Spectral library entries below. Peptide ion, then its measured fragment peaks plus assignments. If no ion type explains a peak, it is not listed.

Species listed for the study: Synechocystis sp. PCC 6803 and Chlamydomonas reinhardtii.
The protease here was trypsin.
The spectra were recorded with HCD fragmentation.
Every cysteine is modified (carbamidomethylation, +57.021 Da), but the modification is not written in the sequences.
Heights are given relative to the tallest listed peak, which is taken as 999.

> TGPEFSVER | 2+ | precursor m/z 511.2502
131.081 142 a2+
175.119 156 y1+
199.108 248 internal-PE-CO
227.102 369 internal-PE
432.215 455 y7++
490.261 388 y4+
637.329 999 y5+
766.367 670 y6+
863.421 260 y7+
920.451 160 y8+
ID confidence: 99%

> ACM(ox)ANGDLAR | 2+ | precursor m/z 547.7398
133.043 126 Imm-C(cam)
175.119 245 y1+
204.080 250 a2+
232.075 378 b2+
308.071 73 internal-CM(ox)
359.239 206 y3+
379.109 102 b3+
503.713 95 y9-NH3++
512.223 130 y9++
531.287 348 y5+
538.738 77 parent-H2O++
628.304 154 y6-NH3+
645.330 573 y6+
716.369 999 y7+
799.403 741 y8-CH4SO+
863.405 496 y8+
ID confidence: 99%

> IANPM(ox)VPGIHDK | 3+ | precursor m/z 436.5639
129.102 224 y1-H2O+
157.133 259 a2+
185.128 270 b2+
333.680 202 y6++
396.222 189 b4+
399.197 269 y3+
505.259 380 y9++
569.302 275 y5+
666.354 999 y6+
ID confidence: 99%

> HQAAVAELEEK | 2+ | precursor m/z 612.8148
129.102 310 y1-H2O+
130.086 231 y1-NH3+
147.113 355 y1+
243.135 99 internal-EL
249.098 493 b2-NH3+
258.145 440 y2-H2O+
266.125 999 b2+
276.155 286 y2+
319.150 173 b3-H2O+
337.161 218 b3+
387.186 145 y3-H2O+
405.196 163 y3+
408.198 161 b4+
507.265 214 b5+
518.282 254 y4+
578.303 159 b6+
647.322 208 y5+
707.344 578 b7+
718.360 261 y6+
817.431 177 y7+
820.427 195 b8+
888.466 386 y8+
932.436 107 b9-NH3+
949.468 256 b9+
959.501 975 y9+
1070.534 242 y10-NH3+
1087.561 447 y10+
ID confidence: 99%

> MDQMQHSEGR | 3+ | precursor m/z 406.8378
232.140 508 y2+
244.092 728 internal-DQ
293.141 479 y5++
348.162 289 y6-H2O++
361.182 259 y3+
448.215 938 y4+
477.714 294 y8-H2O++
478.207 589 y8-NH3++
544.229 507 y9++
585.272 999 y5+
713.331 839 y6+
844.372 569 y7+
ID confidence: 99%

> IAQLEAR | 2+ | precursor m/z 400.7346
157.133 416 a2+
175.119 310 y1+
185.129 181 b2+
246.156 376 y2+
375.197 236 y3+
488.284 603 y4+
616.337 999 y5+
687.374 968 y6+
ID confidence: 99%